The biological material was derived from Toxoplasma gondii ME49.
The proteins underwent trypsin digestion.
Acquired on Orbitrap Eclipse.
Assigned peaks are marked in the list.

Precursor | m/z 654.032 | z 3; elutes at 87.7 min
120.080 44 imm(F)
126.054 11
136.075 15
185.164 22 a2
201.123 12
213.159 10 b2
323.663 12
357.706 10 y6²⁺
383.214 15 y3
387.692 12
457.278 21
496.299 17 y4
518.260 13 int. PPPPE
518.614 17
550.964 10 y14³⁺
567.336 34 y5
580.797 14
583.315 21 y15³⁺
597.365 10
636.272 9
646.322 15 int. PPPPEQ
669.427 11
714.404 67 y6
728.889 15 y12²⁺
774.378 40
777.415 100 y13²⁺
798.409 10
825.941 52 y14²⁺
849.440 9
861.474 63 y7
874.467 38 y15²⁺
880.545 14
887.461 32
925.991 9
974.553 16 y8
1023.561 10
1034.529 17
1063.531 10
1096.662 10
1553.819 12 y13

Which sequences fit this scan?
VLPPPPEQQLFFALHAR, confident